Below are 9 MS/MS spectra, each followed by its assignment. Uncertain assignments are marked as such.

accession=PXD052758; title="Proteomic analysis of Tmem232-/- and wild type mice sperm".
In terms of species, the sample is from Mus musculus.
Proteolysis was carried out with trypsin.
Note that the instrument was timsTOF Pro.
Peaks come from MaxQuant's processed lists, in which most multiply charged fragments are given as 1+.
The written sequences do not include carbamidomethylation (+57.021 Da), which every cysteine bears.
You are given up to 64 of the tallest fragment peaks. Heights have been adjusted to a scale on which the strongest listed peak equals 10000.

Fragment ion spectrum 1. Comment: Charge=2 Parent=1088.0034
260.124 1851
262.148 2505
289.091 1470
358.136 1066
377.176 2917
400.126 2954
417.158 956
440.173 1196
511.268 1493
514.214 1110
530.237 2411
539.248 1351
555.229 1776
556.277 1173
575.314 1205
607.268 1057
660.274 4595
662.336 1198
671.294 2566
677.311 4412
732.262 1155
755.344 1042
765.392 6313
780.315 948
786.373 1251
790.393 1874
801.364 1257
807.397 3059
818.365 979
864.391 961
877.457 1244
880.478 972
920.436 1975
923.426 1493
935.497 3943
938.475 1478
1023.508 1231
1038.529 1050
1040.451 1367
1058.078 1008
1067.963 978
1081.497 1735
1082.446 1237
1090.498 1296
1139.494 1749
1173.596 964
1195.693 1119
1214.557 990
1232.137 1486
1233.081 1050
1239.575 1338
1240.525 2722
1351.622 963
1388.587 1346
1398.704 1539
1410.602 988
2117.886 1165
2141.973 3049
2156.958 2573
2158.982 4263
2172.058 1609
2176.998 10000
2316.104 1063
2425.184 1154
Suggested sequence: VNENVDGSFDYGIFQIN[Deamidated]SR - 55%
Assigned peaks: y2 = 262.148; y3 = 377.176; y6 = 765.392; y8 = 935.497; b5 = 556.277; b6 = 671.294; b11 = 1240.525; b13 = 1410.602; y14-H2O++ = 801.364; b4-NH3 = 440.173; b5-NH3 = 539.248; int. NEN = 358.136

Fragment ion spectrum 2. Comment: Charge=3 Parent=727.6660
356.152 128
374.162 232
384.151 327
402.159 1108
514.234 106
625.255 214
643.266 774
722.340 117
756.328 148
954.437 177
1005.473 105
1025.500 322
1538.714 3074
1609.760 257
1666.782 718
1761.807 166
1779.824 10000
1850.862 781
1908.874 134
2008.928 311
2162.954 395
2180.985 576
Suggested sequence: GDTGAP[Oxidation]GAPGSQGAPGLQGMPGER - 40%
Assigned peaks: y16 = 1538.714; y17 = 1609.760; y18 = 1666.782; y19 = 1779.824; y20 = 1850.862; y21++ = 954.437; y22 = 2008.928; b5 = 402.159; b8 = 643.266; y19-H2O = 1761.807; b5-H2O = 384.151; b8-H2O = 625.255; a5 = 374.162; prec = 2180.985

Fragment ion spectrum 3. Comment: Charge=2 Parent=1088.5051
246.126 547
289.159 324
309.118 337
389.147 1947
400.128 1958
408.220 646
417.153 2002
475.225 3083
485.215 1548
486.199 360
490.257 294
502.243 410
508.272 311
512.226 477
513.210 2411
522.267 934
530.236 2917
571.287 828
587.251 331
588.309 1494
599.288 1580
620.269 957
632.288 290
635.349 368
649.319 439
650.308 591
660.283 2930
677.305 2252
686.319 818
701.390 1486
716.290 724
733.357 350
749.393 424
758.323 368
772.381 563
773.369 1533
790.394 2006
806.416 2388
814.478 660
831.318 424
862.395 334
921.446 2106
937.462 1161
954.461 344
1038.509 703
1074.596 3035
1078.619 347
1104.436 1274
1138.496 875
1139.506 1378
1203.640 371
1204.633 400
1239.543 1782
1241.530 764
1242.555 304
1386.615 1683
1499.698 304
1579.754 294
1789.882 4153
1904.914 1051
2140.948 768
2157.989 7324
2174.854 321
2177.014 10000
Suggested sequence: QCQIFLFTGCN[Deamidated]GNLNNFK - 99%
Calculated mass: 2174.9877 Da
Bond coverage: 12 of 17
Organism: Mus musculus
Assigned peaks: y3 = 408.220; y4 = 522.267; y5 = 635.349; y6 = 749.393; y7 = 806.416; y8 = 921.446; y10 = 1138.496; y11 = 1239.543; y11++ = 620.269; y12 = 1386.615; y13 = 1499.698; b3 = 417.153; b4 = 530.236; b5 = 677.305; b6 = 790.394; b7 = 937.462; b8 = 1038.509; b3-NH3 = 400.128; b4-H2O = 512.226; b4-NH3 = 513.210; b5-NH3 = 660.283; b6-H2O = 772.381; b6-NH3 = 773.369; a4 = 502.243

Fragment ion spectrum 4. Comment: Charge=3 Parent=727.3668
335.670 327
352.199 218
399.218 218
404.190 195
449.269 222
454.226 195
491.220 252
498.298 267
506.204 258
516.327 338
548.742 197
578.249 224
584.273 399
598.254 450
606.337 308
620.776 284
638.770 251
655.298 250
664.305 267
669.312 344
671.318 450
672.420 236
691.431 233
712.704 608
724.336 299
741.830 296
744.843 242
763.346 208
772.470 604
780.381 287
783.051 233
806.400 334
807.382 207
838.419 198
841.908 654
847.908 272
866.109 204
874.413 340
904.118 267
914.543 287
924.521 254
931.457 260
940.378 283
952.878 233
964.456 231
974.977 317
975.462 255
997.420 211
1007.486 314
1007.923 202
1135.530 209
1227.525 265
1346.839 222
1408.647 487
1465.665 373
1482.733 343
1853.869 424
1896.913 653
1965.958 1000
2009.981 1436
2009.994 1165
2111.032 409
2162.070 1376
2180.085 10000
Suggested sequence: AVLDVAETGTEAAAATGVIGGIR plus a calcium ion in place of two protons (+37.947 Da), site not determined - 40%
Assigned peaks: y8 = 772.470; y10 = 914.543; y16 = 1482.733; y17++ = 806.400; y18++ = 841.908; y20 = 1896.913; y21 = 2009.981; b4 = 399.218; b5 = 498.298; b15 = 1408.647; y10-NH3++ = 449.269; b9-H2O = 838.419; prec = 2180.085

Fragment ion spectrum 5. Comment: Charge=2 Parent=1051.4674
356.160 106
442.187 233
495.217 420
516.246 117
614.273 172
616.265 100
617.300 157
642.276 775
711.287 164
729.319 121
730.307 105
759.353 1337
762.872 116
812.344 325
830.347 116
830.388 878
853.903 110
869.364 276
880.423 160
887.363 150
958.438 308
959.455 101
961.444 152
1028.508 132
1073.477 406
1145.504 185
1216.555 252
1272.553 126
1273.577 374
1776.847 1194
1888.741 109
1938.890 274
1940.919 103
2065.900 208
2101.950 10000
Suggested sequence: [Delta:H(2)C(2)]-AGEASAESTGAADGAAPEEGEAK - 35%
Assigned peaks: y7 = 759.353; y8 = 830.388; y10 = 958.438; y11 = 1073.477; b5 = 442.187; b7 = 642.276; b8 = 729.319; b9 = 830.347; b10 = 887.363; b15 = 1272.553; b6-H2O = 495.217; b8-H2O = 711.287; b9-H2O = 812.344; b10-H2O = 869.364

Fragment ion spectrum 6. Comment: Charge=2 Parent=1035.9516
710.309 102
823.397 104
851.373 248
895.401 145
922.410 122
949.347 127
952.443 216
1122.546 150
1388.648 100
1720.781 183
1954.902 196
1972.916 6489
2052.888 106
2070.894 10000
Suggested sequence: IAS[Phospho]EMAHEAVELTSSEMR - 80%
Assigned peaks: y6 = 710.309; y7 = 823.397; y8 = 952.443; y10 = 1122.546; y12 = 1388.648; b8 = 949.347; b8-H3PO4 = 851.373; b9-H3PO4 = 922.410; prec = 2070.894

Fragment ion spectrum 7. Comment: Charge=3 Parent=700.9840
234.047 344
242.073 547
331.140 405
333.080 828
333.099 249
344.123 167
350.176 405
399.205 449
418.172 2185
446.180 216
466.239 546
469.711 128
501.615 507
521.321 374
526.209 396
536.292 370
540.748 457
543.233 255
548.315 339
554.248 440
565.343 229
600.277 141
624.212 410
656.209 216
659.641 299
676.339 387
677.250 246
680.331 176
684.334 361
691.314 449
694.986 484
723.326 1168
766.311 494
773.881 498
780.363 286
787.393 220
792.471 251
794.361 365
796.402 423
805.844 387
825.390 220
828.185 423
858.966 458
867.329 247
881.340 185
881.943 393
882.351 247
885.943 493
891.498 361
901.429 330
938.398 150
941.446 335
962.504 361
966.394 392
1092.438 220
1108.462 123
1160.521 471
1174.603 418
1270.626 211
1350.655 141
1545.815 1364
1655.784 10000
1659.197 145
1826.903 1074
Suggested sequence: none found

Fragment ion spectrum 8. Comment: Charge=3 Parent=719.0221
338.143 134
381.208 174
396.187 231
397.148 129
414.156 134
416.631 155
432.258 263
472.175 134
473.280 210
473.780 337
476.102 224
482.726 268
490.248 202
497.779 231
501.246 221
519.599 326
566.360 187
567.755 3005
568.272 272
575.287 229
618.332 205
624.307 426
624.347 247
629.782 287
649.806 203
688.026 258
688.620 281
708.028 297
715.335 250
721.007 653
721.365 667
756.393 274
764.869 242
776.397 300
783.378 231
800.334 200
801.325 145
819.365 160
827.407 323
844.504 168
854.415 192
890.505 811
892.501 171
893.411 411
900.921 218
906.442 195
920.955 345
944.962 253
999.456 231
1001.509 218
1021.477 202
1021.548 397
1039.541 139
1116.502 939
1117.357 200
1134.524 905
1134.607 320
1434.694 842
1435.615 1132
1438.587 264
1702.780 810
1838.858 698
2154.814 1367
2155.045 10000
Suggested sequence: GPLGKPGLP[Oxidation]GMP[Oxidation]GADGPP[Oxidation]GHP[Oxidation]GK - 35%
Assigned peaks: y6 = 624.307; y7 = 721.365; y9 = 893.411; y10++ = 482.726; y11 = 1021.477; y12 = 1134.524; y12++ = 567.755; y15 = 1435.615; y18 = 1702.780; b10 = 890.505; b11 = 1021.548; b12 = 1134.607; b16 = 1434.694; b20 = 1838.858; y12-H2O = 1116.502; prec = 2155.045

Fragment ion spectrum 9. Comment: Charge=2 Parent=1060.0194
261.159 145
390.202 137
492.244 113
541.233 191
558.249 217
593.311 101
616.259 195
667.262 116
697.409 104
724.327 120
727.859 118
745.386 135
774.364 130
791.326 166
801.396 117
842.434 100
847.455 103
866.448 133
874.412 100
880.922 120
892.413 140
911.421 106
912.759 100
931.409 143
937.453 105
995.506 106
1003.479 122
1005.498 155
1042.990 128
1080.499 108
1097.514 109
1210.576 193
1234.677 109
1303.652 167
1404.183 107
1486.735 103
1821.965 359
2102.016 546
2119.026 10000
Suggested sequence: EFLENYLLTDEGLEAVNK with a sodium ion in place of a proton (+21.982 Da) (unlocalised) - 40%
Assigned peaks: y2 = 261.159; y10 = 1097.514; y11 = 1210.576; y13 = 1486.735; y17++ = 995.506; b3 = 390.202; y10-NH3 = 1080.499; b5-NH3 = 616.259; b7-NH3 = 892.413; b8-NH3 = 1005.498; prec = 2119.026